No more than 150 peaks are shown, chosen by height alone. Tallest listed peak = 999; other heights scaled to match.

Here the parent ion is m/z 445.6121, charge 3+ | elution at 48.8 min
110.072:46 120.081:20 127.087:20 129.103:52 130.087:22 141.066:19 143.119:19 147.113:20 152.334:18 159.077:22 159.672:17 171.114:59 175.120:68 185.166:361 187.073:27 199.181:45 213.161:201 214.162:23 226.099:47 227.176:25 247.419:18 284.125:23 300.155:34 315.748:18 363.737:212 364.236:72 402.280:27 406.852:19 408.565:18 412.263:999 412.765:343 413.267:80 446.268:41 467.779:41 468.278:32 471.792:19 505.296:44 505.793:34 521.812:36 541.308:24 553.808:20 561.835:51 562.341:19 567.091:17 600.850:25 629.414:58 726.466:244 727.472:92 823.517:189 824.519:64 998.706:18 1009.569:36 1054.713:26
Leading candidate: VLLGEPPGGIVKR
ID confidence: 0.99
Competing matches: n/a
Chemical formula: C61H107N17O16
Calculated mass: 1333.8082 Da
Precursor mass error: +4.7 ppm
Matched intensity: 84%
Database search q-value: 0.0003
Protein match: Aspartyl/asparaginyl beta-hydroxylase isoform X7 (ASPH, A0ABM5GBP3)
Neutral mass: 1333.814 Da
Order not shown by the fragments: V1-L2, G4-E5, G8-K12
Explained peaks: 143.119 (LG-CO internal); 159.077 (GE-CO internal); 171.114 (LG internal); 175.120 (y1); 185.166 (a2); 187.073 (GE internal); 199.181 (LL-CO internal); 213.161 (b2); 214.162 (b2 isotope); 227.176 (LL internal); 284.125 (GEP internal); 300.155 (LGE internal); 363.737 (y7++); 364.236 (y7++ isotope); 412.263 (y8++); 412.765 (y8++ isotope); 413.267 (y8++ 2nd isotope); 467.779 (y9-H2O++); 468.278 (y9-H2O++ isotope); 505.296 (y10++); 505.793 (y10++ isotope); 561.835 (y11++); 562.341 (y11++ isotope); 629.414 (y6); 726.466 (y7); 727.472 (y7 isotope); 823.517 (y8); 824.519 (y8 isotope)

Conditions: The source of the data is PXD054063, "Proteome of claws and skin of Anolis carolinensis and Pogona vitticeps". Species listed for the study: Anolis carolinensis and Pogona vitticeps. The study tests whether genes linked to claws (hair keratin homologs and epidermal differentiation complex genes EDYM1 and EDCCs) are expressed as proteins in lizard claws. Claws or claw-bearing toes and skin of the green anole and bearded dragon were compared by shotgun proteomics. Recorded for this sample: material: back skin. Protein cleavage by trypsin. Spectra were acquired by HCD fragmentation; the instrument was Orbitrap Exploris 480.